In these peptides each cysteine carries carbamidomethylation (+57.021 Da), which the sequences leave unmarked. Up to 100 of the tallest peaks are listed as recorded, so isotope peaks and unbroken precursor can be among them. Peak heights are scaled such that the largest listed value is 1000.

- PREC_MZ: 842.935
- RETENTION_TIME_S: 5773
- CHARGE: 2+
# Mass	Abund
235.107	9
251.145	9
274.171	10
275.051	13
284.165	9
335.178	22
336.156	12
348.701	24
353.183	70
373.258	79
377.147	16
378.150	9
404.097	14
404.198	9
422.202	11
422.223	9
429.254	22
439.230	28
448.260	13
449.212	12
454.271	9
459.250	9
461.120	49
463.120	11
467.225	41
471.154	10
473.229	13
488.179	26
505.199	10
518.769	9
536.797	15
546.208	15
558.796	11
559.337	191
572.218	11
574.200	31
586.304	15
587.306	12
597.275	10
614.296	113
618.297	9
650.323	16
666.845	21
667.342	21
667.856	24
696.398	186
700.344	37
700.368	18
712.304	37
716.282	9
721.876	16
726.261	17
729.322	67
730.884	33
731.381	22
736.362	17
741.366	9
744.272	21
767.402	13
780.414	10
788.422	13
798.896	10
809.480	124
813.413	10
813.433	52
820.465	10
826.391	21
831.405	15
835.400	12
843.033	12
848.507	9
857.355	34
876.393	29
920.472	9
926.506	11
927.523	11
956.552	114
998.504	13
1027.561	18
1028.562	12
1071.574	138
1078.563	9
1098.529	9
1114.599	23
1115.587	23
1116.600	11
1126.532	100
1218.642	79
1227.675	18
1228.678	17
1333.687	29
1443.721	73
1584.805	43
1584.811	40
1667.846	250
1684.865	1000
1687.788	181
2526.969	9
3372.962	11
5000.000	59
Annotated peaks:
m/z 373.258: y3+
m/z 559.337: y4+
m/z 696.398: y5+
m/z 809.480: y6+
m/z 956.552: y7+
m/z 1071.574: y8+
m/z 1218.642: y9+
m/z 666.845: y10++
m/z 730.884: y11++
m/z 353.183: b3+
m/z 467.225: b4+
m/z 614.296: b5+
m/z 729.322: b6+
m/z 876.393: b7+
m/z 1126.532: b9+
m/z 1443.721: y11-NH3+
m/z 721.876: y11-H2O++
m/z 336.156: b3-NH3+
m/z 449.212: b4-H2O+
m/z 597.275: b5-NH3+
m/z 712.304: b6-NH3+
m/z 439.230: a4+
m/z 586.304: a5+
m/z 1684.865: prec+
m/z 377.147: internal-NFD
m/z 587.306: a5+ isotope
m/z 667.342: y10++ isotope
m/z 731.381: y11++ isotope
Top candidate: (pyro)-QIQNFDFLHWVVR
Assignment confidence: 99%
Mods: cyclisation to pyroglutamate on the N-terminus
Monoisotopic mass: 1683.8522 Da
Share of listed intensity explained: 62%
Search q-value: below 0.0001
Observed mass: 1683.855 Da
Stretches of unproven order: Q1-I2, V11-R13

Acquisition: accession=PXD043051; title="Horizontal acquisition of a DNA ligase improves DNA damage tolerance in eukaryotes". The sample material stems from Adineta vaga. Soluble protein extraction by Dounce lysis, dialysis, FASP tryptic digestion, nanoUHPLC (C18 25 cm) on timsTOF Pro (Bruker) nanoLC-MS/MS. The sample: material: whole animal soluble protein extract. Peptides were generated by digestion with trypsin. The measurements were made on timsTOF Pro.